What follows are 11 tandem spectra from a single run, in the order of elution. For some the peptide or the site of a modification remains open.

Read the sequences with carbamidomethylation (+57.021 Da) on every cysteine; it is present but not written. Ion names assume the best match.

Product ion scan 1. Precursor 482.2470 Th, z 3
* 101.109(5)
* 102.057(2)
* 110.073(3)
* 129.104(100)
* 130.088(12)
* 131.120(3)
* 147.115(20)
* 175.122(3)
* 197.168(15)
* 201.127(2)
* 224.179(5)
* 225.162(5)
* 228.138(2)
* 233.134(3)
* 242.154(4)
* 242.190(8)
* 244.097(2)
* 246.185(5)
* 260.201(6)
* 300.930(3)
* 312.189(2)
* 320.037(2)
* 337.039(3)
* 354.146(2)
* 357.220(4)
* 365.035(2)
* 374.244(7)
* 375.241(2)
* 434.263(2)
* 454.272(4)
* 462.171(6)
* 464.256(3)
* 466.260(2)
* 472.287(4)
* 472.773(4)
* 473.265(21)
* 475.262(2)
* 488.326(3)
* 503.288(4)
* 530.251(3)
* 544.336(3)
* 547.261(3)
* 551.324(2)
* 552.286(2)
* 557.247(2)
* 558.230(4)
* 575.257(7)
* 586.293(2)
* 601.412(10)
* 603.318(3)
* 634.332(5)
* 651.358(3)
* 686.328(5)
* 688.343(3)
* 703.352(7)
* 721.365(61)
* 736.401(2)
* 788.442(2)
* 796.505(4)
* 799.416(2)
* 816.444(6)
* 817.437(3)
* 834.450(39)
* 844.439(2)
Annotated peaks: 110.073 = Imm-H, 175.122 = y1, 242.154 = b2, 530.251 = y4
Rank 1: LQM(+15.99)INAEVM(+15.99)AHR
Reliability: toss-up, 40%
Other contenders: GSLRGYVFEDSSK, long shot, 5%

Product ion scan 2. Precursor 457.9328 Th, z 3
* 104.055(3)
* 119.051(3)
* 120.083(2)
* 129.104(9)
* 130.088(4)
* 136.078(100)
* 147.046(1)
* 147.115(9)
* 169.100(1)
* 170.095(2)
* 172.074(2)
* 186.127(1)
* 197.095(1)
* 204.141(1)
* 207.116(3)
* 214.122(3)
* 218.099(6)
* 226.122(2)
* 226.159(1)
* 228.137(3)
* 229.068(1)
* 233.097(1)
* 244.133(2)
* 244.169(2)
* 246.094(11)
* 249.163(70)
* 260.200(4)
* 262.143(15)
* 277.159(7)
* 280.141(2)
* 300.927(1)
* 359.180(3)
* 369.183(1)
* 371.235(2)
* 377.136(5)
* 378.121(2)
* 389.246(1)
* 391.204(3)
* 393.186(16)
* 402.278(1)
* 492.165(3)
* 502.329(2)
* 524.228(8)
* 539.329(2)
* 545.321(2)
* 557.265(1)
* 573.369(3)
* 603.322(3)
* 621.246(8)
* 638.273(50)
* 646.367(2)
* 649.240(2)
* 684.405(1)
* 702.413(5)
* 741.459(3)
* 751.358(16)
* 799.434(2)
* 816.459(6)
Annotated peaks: 129.104 = y1-H2O, 130.088 = y1-NH3, 136.078 = Imm-Y, 147.115 = y1, 260.200 = y2, 371.235 = y7²⁺, 402.278 = y4, 539.329 = y10-NH3²⁺, 741.459 = y7
Rank 1: YNQPKPEIAALK
Reliability: very likely, 90%
Elemental formula: C63H102N16O18; Monoisotopic mass: 1370.7558 Da; Share of listed intensity explained: 31%; Cleavages seen: 4 of 11; From protein: Uncharacterized protein (BTBSAS_80039, A0A1D2LHG5); Order not shown by the fragments: Y1-K5, P6-I8
Probable second peptide in the scan: YINMMDK [z=2] - 262.143 = y2, 277.159 = b2, 391.204 = b3, 393.186 = y3, 524.228 = y4, 638.273 = y5, 751.358 = y6

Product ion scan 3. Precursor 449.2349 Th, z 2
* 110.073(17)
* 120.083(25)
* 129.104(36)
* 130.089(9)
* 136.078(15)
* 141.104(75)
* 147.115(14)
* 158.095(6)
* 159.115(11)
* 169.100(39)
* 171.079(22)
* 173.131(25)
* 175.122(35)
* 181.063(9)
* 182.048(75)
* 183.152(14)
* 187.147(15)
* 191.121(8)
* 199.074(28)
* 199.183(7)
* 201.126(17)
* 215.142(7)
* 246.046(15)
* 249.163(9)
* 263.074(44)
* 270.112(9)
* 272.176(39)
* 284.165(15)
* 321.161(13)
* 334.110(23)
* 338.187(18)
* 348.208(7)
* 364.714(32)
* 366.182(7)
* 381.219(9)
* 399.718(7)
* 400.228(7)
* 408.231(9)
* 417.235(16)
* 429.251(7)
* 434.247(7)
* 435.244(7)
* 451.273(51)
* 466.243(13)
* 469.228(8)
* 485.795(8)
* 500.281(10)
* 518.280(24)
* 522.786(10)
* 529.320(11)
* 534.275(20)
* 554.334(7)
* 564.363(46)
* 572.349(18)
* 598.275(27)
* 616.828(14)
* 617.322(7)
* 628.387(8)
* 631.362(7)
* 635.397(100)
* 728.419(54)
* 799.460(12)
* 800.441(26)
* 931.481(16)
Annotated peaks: 136.078 = Imm-Y, 158.095 = y1-NH3, 175.122 = y1, 199.074 = b2-CH4SO, 263.074 = b2, 270.112 = b3-CH4SO, 321.161 = y2-NH3, 334.110 = b3, 338.187 = y2, 417.235 = precursor-CH4SO²⁺, 434.247 = y3-NH3, 451.273 = y3, 564.363 = y4, 635.397 = y5
Rank 1: DM(+15.99)AILYR
Reliability: near certain, 99%
Elemental formula: C39H64N10O12S; Monoisotopic mass: 896.4426 Da; Share of listed intensity explained: 31%; Cleavages seen: 5 of 6; From protein: ATP-dependent DNA helicase (pcrA, A0A2X0S2N2); Order not shown by the fragments: D1-M2

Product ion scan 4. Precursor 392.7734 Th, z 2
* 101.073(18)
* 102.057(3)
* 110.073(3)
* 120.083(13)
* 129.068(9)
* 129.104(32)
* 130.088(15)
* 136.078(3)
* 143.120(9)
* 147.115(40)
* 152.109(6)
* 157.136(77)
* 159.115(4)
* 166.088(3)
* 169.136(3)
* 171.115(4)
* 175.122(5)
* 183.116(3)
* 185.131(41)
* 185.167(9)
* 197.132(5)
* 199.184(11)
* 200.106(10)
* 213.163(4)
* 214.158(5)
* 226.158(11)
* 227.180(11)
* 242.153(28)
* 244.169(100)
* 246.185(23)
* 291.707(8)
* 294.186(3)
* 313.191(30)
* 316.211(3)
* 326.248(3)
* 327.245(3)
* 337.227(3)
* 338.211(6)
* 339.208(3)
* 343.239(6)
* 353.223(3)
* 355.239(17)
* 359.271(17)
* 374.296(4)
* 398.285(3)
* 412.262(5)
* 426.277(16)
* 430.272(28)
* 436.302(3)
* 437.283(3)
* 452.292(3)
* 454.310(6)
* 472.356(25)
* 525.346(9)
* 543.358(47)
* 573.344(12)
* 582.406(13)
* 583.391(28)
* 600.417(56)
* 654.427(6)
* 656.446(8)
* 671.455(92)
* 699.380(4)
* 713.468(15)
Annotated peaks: 101.073 = Imm-Q, 129.104 = y1-H2O, 130.088 = y1-NH3, 147.115 = y1, 157.136 = a2, 185.131 = b2, 185.167 = internal LV-CO, 199.184 = internal LL-CO, 200.106 = internal AQ, 213.163 = internal LV, 227.180 = internal LL, 246.185 = y2, 313.191 = b3, 326.248 = internal LLV, 359.271 = y3, 398.285 = a4, 426.277 = b4, 454.310 = internal QLLV, 472.356 = y4, 583.391 = y5-NH3, 600.417 = y5, 654.427 = y6-NH3, 671.455 = y6
Rank 1: LAQLLVK
Reliability: near certain, 99%
Elemental formula: C37H69N9O9; Monoisotopic mass: 783.5218 Da; Share of listed intensity explained: 57%; Cleavages seen: 6 of 6; From protein: Demethylmenaquinone methyltransferase (menG, A0A1D2JWW0); Order not shown by the fragments: none
Probable second peptide in the scan: AGILSVPK [z=2] - 129.068 = b2, 242.153 = b3, 244.169 = y2, 343.239 = y3, 355.239 = b4, 430.272 = y4, 543.358 = y5, 656.446 = y6, 713.468 = y7

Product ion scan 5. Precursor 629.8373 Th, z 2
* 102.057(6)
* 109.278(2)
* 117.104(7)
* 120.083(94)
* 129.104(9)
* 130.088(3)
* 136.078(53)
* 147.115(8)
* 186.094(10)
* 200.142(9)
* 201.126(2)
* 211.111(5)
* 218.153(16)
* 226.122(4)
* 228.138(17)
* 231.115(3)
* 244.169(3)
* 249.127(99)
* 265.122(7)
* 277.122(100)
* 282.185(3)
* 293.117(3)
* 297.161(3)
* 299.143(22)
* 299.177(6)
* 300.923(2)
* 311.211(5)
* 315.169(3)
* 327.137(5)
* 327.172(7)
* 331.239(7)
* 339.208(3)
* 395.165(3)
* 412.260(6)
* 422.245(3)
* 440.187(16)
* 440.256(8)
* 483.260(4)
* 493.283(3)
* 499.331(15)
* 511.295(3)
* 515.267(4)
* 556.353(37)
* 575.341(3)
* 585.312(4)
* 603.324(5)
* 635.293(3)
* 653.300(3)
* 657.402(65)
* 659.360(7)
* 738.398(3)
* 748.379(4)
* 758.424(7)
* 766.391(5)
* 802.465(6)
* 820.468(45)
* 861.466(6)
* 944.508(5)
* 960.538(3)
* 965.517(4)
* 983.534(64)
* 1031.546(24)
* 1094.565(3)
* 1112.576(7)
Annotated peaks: 102.057 = Imm-E, 200.142 = a2, 211.111 = b2-NH3, 228.138 = b2, 297.161 = b3-H2O, 315.169 = b3, 659.360 = y6, 758.424 = y7, 944.508 = y8, 1031.546 = y9
Rank 1: VQSWVNEAGLR
Reliability: very likely, 90%
Elemental formula: C55H87N17O17; Monoisotopic mass: 1257.6466 Da; Share of listed intensity explained: 10%; Cleavages seen: 4 of 10; From protein: Gamma-glutamyl phosphate reductase (proA, A0A2X0QBY5); Order not shown by the fragments: V1-Q2, N6-R11

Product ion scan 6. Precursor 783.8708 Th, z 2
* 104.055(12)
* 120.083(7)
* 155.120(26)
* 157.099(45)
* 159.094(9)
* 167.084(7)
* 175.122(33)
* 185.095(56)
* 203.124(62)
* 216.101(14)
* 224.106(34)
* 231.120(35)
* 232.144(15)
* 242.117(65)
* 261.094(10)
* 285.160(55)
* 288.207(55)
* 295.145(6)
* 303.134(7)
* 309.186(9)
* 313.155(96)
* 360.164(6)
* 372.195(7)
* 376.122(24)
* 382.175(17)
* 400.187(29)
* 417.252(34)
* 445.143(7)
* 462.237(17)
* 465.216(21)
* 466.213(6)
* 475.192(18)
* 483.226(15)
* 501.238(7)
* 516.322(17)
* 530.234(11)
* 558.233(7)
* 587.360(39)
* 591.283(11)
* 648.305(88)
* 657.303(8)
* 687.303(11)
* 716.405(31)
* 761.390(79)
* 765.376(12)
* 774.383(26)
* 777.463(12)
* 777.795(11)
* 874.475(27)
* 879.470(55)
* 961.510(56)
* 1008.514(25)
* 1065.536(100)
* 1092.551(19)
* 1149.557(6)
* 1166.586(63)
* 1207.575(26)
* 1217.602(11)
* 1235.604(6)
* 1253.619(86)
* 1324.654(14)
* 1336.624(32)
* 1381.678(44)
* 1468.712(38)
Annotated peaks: 104.055 = Imm-M, 175.122 = y1, 203.124 = a2, 231.120 = b2, 232.144 = y2, 360.164 = b3, 372.195 = y7-H2O²⁺, 376.122 = internal MED, 462.237 = y4, 475.192 = b4, 591.283 = y5, 648.305 = y6, 761.390 = y7, 874.475 = y8, 961.510 = y9, 1092.551 = y10, 1207.575 = y11, 1336.624 = y12
Rank 1: VMEDMSIIGETEGR
Reliability: near certain, 99%
Elemental formula: C63H107N17O25S2; Monoisotopic mass: 1565.7065 Da; Share of listed intensity explained: 31%; Cleavages seen: 11 of 13; From protein: DNA gyrase subunit B (gyrB, A0A1D2L125); Order not shown by the fragments: V1-M2, T11-E12

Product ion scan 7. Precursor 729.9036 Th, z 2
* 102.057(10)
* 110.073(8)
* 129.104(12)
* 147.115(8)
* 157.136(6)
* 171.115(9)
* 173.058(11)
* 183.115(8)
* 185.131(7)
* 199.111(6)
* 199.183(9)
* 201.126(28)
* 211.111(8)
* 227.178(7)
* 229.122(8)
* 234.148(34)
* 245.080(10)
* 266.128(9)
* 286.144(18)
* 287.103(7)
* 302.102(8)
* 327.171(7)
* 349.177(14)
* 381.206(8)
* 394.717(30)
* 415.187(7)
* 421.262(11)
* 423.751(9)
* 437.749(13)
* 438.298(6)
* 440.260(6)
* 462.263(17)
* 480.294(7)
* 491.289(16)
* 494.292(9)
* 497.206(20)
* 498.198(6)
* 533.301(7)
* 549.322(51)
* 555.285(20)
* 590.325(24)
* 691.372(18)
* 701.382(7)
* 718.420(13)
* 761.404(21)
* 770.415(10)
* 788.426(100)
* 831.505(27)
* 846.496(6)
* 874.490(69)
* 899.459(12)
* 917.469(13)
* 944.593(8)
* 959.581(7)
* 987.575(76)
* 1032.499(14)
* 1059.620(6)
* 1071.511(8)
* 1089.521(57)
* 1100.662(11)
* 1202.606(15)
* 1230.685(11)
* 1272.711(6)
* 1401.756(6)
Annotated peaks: 102.057 = a1, 129.104 = y1-H2O, 147.115 = y1, 201.126 = a2, 211.111 = b2-H2O, 229.122 = b2, 234.148 = y2, 286.144 = b3, 287.103 = internal GND, 491.289 = y5, 497.206 = b5-H2O, 718.420 = y7, 831.505 = y8, 944.593 = y9, 1059.620 = y10, 1230.685 = y12
Rank 1: EVGNDILQVSGLSK
Reliability: near certain, 99%
Elemental formula: C62H107N17O23; Monoisotopic mass: 1457.7726 Da; Share of listed intensity explained: 22%; Cleavages seen: 9 of 13; From protein: ABC transporter ATP-binding protein (ykpA, A0A1D2KY73); Order not shown by the fragments: E1-V2, Q8-V9, S10-L12

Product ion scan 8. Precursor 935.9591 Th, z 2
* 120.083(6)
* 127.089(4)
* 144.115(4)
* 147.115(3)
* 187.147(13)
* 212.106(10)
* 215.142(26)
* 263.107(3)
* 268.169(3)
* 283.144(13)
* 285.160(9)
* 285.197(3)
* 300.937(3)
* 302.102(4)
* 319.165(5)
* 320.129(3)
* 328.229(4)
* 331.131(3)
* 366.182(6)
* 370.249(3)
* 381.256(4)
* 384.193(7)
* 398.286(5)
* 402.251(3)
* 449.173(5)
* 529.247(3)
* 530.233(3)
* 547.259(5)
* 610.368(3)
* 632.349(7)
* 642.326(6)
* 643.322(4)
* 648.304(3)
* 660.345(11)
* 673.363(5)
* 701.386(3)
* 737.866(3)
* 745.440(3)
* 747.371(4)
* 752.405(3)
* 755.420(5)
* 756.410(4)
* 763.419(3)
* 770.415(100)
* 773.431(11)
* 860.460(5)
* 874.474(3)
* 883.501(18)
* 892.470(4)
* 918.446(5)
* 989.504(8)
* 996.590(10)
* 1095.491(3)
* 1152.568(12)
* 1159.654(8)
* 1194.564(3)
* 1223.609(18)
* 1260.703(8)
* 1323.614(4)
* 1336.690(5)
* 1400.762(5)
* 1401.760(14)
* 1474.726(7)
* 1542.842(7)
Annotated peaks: 120.083 = Imm-F, 402.251 = y3, 632.349 = y5, 648.304 = b6, 747.371 = y6, 860.460 = y7, 989.504 = y8, 1152.568 = y9, 1223.609 = y10, 1336.690 = y11
Rank 1: GFSDQIAYEIDTEVQR
Reliability: very likely, 90%
Elemental formula: C81H123N21O30; Monoisotopic mass: 1869.8745 Da; Share of listed intensity explained: 15%; Cleavages seen: 8 of 15; From protein: ATP-dependent zinc metalloprotease FtsH (ftsH, A0A1D2KGM4); Order not shown by the fragments: G1-Q5, T12-E13, V14-R16

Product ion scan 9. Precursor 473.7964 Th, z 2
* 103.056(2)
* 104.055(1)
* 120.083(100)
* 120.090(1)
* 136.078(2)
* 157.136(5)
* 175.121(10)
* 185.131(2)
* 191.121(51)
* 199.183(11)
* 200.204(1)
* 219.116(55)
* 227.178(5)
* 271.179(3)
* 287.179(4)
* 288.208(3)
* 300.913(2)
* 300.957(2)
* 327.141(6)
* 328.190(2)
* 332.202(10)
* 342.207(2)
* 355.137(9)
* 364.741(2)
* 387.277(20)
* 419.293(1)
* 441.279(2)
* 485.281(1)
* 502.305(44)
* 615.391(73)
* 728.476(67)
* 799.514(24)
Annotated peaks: 120.083 = Imm-F, 157.136 = internal AI-CO, 175.121 = y1, 185.131 = internal AI, 191.121 = a2, 199.183 = internal IL-CO, 219.116 = b2, 227.178 = internal IL, 271.179 = y2-NH3, 288.208 = y2, 328.190 = internal LDV, 332.202 = b3, 342.207 = internal ILD, 364.741 = y6²⁺, 387.277 = y3, 441.279 = internal ILDV, 485.281 = y4-NH3, 502.305 = y4, 615.391 = y5, 728.476 = y6, 799.514 = y7
Rank 1: FAILDVIR
Reliability: near certain, 99%
Elemental formula: C45H75N11O11; Monoisotopic mass: 945.5648 Da; Share of listed intensity explained: 94%; Cleavages seen: 7 of 7; From protein: Cyclic-di-AMP phosphodiesterase (cdnD, A0A1D2KFL5); Order not shown by the fragments: none

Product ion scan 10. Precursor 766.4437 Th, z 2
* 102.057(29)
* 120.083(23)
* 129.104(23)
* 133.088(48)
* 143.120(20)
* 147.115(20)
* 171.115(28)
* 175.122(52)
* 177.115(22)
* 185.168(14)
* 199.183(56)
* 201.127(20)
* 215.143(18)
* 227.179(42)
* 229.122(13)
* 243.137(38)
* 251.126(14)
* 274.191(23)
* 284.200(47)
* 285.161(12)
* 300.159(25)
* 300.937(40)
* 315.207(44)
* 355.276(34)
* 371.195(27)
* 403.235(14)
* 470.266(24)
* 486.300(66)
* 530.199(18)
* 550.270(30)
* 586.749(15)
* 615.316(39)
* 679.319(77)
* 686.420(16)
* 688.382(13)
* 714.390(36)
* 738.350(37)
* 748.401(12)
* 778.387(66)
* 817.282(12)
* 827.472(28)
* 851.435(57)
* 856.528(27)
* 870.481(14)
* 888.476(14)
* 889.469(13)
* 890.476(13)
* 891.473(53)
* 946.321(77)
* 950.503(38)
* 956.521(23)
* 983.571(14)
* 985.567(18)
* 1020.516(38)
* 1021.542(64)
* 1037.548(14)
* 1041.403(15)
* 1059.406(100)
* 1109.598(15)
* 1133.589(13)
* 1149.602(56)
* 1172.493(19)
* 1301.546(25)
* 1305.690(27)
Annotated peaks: 102.057 = Imm-E, 120.083 = Imm-F, 175.122 = y1, 199.183 = a2, 227.179 = b2, 284.200 = b3, 285.161 = internal GVQ, 738.350 = y6, 851.435 = y7, 950.503 = y8, 1021.542 = y9, 1149.602 = y10, 1305.690 = y12
Rank 1: LLGVQAVIAESFER
Reliability: very likely, 90%
Elemental formula: C69H114N18O21; Monoisotopic mass: 1530.8406 Da; Share of listed intensity explained: 27%; Cleavages seen: 8 of 13; Order not shown by the fragments: A9-E13

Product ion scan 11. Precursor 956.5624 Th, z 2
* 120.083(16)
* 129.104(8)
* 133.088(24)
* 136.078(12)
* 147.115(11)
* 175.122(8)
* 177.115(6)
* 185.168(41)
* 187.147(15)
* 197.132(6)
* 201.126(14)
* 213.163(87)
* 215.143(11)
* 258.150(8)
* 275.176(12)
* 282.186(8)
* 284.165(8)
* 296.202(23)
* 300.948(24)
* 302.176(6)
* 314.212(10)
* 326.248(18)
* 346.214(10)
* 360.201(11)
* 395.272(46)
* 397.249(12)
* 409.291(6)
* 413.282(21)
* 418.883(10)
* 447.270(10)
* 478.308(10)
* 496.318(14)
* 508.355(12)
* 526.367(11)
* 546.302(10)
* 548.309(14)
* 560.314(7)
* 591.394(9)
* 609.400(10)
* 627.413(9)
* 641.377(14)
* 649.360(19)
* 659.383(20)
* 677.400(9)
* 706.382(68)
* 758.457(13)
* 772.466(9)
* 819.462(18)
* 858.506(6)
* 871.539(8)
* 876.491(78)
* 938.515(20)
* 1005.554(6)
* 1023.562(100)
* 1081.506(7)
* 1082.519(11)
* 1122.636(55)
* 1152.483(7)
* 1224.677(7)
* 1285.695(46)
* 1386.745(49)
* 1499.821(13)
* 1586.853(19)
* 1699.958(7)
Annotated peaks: 120.083 = Imm-F, 129.104 = y1-H2O, 136.078 = Imm-Y, 147.115 = y1, 185.168 = a2, 187.147 = internal LT-CO, 197.132 = internal LT-H2O, 201.126 = internal IS, 213.163 = b2, 215.143 = internal LT, 258.150 = y2-NH3, 275.176 = y2, 284.165 = internal SLT-H2O, 296.202 = internal ISL-H2O, 302.176 = internal SLT, 314.212 = internal ISL, 326.248 = b3, 346.214 = y3, 395.272 = b4-H2O, 413.282 = b4, 508.355 = b5-H2O, 526.367 = b5, 548.309 = y5, 609.400 = b6-H2O, 627.413 = b6, 649.360 = y6, 706.382 = y7, 772.466 = b7-H2O, 819.462 = y8, 871.539 = b8-H2O, 876.491 = y9, 1005.554 = y10-H2O, 1023.562 = y10, 1122.636 = y11, 1285.695 = y12, 1386.745 = y13, 1499.821 = y14, 1586.853 = y15, 1699.958 = y16
Rank 1: IVISLTYVFGIGTTTAQK
Reliability: near certain, 99%
Elemental formula: C89H146N20O26; Monoisotopic mass: 1911.0717 Da; Share of listed intensity explained: 77%; Cleavages seen: 15 of 17; From protein: Small ribosomal subunit protein uS13 (rpsM, A0A1D2JVK1); Order not shown by the fragments: I1-V2

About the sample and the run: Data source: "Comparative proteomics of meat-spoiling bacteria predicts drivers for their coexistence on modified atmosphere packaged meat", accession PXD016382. Recorded for this sample: material: bacterial cells; medium: meat simulation medium; time: exponential growth phase. Proteolysis was carried out with trypsin. Instrument and fragmentation method: Q Exactive HF-X, HCD.